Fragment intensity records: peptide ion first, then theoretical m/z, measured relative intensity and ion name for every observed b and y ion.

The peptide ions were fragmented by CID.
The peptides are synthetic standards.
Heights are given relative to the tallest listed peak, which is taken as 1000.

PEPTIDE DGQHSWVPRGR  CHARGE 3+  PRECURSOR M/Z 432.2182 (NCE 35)
> 173.0557 51 b2
> 175.1190 37 y1
> 194.6244 4 y3^2+
> 232.1404 13 y2
> 243.1508 88 y4^2+
> 263.1062 5 b5^2+
> 292.6850 152 y5^2+
> 301.1143 44 b3
> 356.1459 15 b6^2+
> 385.7246 138 y6^2+
> 388.2415 501 y3
> 429.2407 12 y7^2+
> 438.1732 46 b4
> 454.2065 3 b8^2+
> 485.2943 111 y4
> 497.7701 1000 y8^2+
> 525.2052 42 b5
> 532.2570 3 b9^2+
> 560.7678 10 b10^2+
> 561.7994 97 y9^2+
> 584.3627 34 y5
> 590.3101 18 y10^2+
> 711.2845 38 b6
> 770.4420 8 y6
> 810.3529 11 b7
> 857.4741 5 y7

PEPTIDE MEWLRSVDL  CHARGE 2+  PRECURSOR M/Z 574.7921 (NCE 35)
> 247.1288 296 y2
> 261.0904 282 b2
> 295.1689 4 y5^2+
> 346.1973 21 y3
> 402.1971 16 b6^2+
> 433.2293 50 y4
> 444.7505 156 y7^2+
> 447.1697 147 b3
> 451.7313 52 b7^2+
> 509.2448 1000 b8^2+
> 509.2718 1000 y8^2+
> 560.2537 115 b4
> 589.3304 254 y5
> 702.4145 185 y6
> 716.3549 154 b5
> 803.3868 41 b6
> 888.4938 592 y7
> 902.4553 600 b7
> 1017.4822 179 b8
> 1017.5364 179 y8

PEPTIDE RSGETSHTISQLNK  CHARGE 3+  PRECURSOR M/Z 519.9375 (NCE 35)
> 147.1128 4 y1
> 244.1404 11 b2
> 261.1557 20 y2
> 266.1297 2 b5^2+
> 295.1689 1 y5^2+
> 301.1619 3 b3
> 374.2398 14 y3
> 378.1752 84 b7^2+
> 402.2347 12 y7^2+
> 428.6990 132 b8^2+
> 430.2045 41 b4
> 470.7642 45 y8^2+
> 485.2411 30 b9^2+
> 502.2984 94 y4
> 514.2802 1000 y9^2+
> 528.7571 13 b10^2+
> 531.2521 15 b5
> 564.8040 17 y10^2+
> 589.3304 75 y5
> 592.7864 61 b11^2+
> 618.2842 69 b6
> 629.3253 2 y11^2+
> 649.3284 64 b12^2+
> 657.8361 7 y12^2+
> 701.3521 13 y13^2+
> 702.4145 85 y6
> 706.3499 109 b13^2+
> 755.3431 15 b7
> 803.4622 99 y7
> 856.3907 4 b8
> 940.5211 3 y8
> 969.4749 8 b9
> 1027.5531 1 y9
> 1056.5068 1 b10
> 1128.6007 1 y10
> 1297.6495 1 b12

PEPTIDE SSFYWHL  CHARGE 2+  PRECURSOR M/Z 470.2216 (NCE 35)
> 175.0713 116 b2
> 269.1608 47 y2
> 322.1397 103 b3
> 383.1896 269 y5^2+
> 404.6743 459 b6^2+
> 426.7056 90 y6^2+
> 455.2401 454 y3
> 485.2031 232 b4
> 618.3035 1000 y4
> 671.2824 16 b5
> 765.3719 525 y5
> 808.3413 141 b6
> 852.4039 21 y6

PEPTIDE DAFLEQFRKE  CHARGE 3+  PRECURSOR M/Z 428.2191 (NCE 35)
> 148.0604 3 y1
> 187.0713 69 b2
> 276.1554 1 y2
> 290.1661 6 y4^2+
> 334.1397 32 b3
> 354.1954 15 y5^2+
> 418.7167 95 y6^2+
> 432.2565 1 y3
> 447.2238 6 b4
> 475.2587 215 y7^2+
> 504.2509 1 b8^2+
> 548.7929 1000 y8^2+
> 568.2984 5 b9^2+
> 576.2664 3 b5
> 579.3250 1 y4
> 584.3115 9 y9^2+
> 704.3250 1 b6
> 707.3835 2 y5
> 836.4261 1 y6
> 851.3934 1 b7
> 1007.4945 1 b8

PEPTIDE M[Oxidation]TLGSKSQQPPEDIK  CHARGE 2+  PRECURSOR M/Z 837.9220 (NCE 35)
> 249.0903 23 b2
> 260.1969 147 y2
> 362.1744 41 b3
> 375.2238 49 y3
> 419.1959 10 b4
> 425.2104 5 b8^2+
> 489.2397 11 b9^2+
> 504.2664 22 y4
> 506.2279 29 b5
> 521.2642 9 y9^2+
> 585.3117 17 y10^2+
> 586.2924 7 b11^2+
> 601.3192 108 y5
> 628.8277 19 y11^2+
> 634.3229 51 b6
> 650.8137 15 b12^2+
> 657.3384 50 y12^2+
> 698.3719 1000 y6
> 708.3272 66 b13^2+
> 713.8804 177 y13^2+
> 721.3549 37 b7
> 764.8692 82 b14^2+
> 826.4305 40 y7
> 849.4135 36 b8
> 954.4891 28 y8
> 977.4720 506 b9
> 1041.5211 268 y9
> 1074.5248 42 b10
> 1169.6161 51 y10
> 1171.5776 32 b11
> 1256.6481 47 y11
> 1300.6201 42 b12
> 1313.6696 103 y12
> 1415.6471 435 b13
> 1426.7537 23 y13
> 1527.8013 1 y14
> 1528.7312 26 b14

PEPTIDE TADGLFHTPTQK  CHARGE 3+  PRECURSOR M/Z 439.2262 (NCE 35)
> 138.0893 1 y2^2+
> 147.1128 4 y1
> 173.0921 110 b2
> 188.6132 1 y3^2+
> 237.1396 1 y4^2+
> 275.1714 1 y2
> 287.6634 1 y5^2+
> 288.1190 18 b3
> 345.1405 3 b4
> 356.1928 7 y6^2+
> 371.6796 5 b7^2+
> 376.2191 3 y3
> 422.2034 19 b8^2+
> 429.7271 57 y7^2+
> 458.2245 4 b5
> 470.7298 1 b9^2+
> 473.2718 15 y4
> 486.2691 8 y8^2+
> 514.7798 63 y9^2+
> 521.2536 1 b10^2+
> 572.2933 1000 y10^2+
> 574.3195 21 y5
> 585.2829 5 b11^2+
> 605.2930 1 b6
> 607.8118 110 y11^2+
> 711.3784 7 y6
> 742.3519 1 b7
> 858.4468 3 y7
> 940.4523 1 b9
> 971.5309 1 y8

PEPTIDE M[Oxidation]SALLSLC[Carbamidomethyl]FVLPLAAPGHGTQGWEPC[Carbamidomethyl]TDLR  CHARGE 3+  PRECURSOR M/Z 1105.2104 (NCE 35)
> 381.1842 30 y6^2+
> 403.2299 29 y3
> 419.1959 99 b4
> 445.7055 13 y7^2+
> 504.2776 27 y4
> 532.2800 94 b5
> 538.7451 36 y8^2+
> 567.2559 29 y9^2+
> 619.3120 77 b6
> 631.2852 42 y10^2+
> 664.3083 8 y5
> 681.8090 48 y11^2+
> 732.3961 93 b7
> 761.3610 284 y6
> 778.8492 53 y13^2+
> 807.3599 71 y14^2+
> 855.8863 205 y15^2+
> 890.4036 97 y7
> 891.4048 286 y16^2+
> 892.4267 294 b8
> 926.9234 130 y17^2+
> 947.9995 16 b18^2+
> 976.5103 64 b19^2+
> 983.4655 74 y18^2+
> 1027.0341 110 b20^2+
> 1039.4951 174 b9
> 1076.4829 93 y8
> 1088.5338 1000 y20^2+
> 1119.5741 22 b22^2+
> 1133.5044 79 y9
> 1138.0680 129 y21^2+
> 1138.5635 559 b10
> 1212.6138 490 b23^2+
> 1251.6476 148 b11
> 1261.5630 66 y10
> 1277.1350 47 b24^2+
> 1325.6615 59 b25^2+
> 1348.1597 146 y24^2+
> 1419.6321 76 y12
> 1448.2177 85 y26^2+
> 1456.2006 53 b27^2+
> 1461.7844 49 b13
> 1532.8215 92 b14
> 1540.2782 62 y28^2+
> 1556.6910 18 y13
> 1570.2561 33 b29^2+
> 1603.8586 66 b15
> 1613.7125 17 y14
> 1700.9114 20 b16
> 1710.7653 30 y15
> 1757.9329 25 b17
> 1781.8024 31 y16
> 1852.8395 27 y17
> 1894.9918 9 b18

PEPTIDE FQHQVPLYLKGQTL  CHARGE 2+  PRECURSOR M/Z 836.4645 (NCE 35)
> 276.1343 14 b2
> 361.2082 4 y3
> 413.1932 81 b3
> 418.2296 5 y4
> 468.2816 4 y8^2+
> 507.2638 5 b8^2+
> 541.2518 171 b4
> 546.3246 148 y5
> 563.8058 5 b9^2+
> 566.3422 1 y10^2+
> 627.8533 7 b10^2+
> 630.3715 11 y11^2+
> 640.3202 721 b5
> 656.3641 8 b11^2+
> 659.4086 116 y6
> 698.9010 753 y12^2+
> 720.3933 239 b12^2+
> 737.3729 11 b6
> 762.9303 46 y13^2+
> 770.9172 178 b13^2+
> 822.4720 76 y7
> 850.4570 40 b7
> 935.5560 13 y8
> 1013.5203 117 b8
> 1032.6088 1000 y9
> 1126.6044 155 b9
> 1131.6772 223 y10
> 1254.6993 76 b10
> 1259.7358 66 y11
> 1311.7208 13 b11
> 1396.7947 34 y12
> 1439.7794 6 b12